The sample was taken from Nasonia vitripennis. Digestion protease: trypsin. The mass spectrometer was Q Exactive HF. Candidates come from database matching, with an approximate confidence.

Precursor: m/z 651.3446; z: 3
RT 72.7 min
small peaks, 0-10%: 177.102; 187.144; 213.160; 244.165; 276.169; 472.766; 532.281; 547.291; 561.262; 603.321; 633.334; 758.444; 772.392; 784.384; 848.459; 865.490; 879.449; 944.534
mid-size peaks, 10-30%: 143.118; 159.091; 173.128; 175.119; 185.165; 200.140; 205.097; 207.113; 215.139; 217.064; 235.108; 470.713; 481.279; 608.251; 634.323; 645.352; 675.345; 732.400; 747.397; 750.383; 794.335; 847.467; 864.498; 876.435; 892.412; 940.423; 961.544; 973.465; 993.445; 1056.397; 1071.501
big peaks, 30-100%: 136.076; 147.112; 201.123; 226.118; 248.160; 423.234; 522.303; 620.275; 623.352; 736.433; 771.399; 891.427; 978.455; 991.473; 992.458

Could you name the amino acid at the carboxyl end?
It is arginine (R).

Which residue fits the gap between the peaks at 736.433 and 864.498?
The gap equals 128.065 and corresponds to glutamine (Q), which has a residue mass of 128.059.

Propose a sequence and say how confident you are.
VGFKDSLEDPQLTVFTR
Chance of being right: 0.99

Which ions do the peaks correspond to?
- y1 +R, 175.119
- y2 +T, 276.169
- y3 +F, 423.234
- y4 +V, 522.303
- y5 +T, 623.352
- y6 +L, 736.433
- y7 +Q, 864.498
- y8 +P, 961.544
- y8²⁺, 481.279
- y10²⁺ +ED, 603.321
- b5, 547.291
- b6 +S, 634.323
- b7 +L, 747.397
- b8 +E, 876.435
- b9 +D, 991.473
- y7-NH3, 847.467
- y8-NH3, 944.534
- y8-NH3²⁺, 472.766
- b9-H2O, 973.465
- b10-NH3, 1071.501
- p-H2O³⁺, 645.352
- internal SL-CO, 173.128
- internal GF-CO, 177.102
- internal LT-CO, 187.144
- internal SL, 201.123
- internal GF, 205.097
- internal LT, 215.139
- internal PQ, 226.118

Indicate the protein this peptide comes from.
Aminopeptidase (A0A7M7QKC8), residues 766 to 782; it is shared, with other genes numbering 1.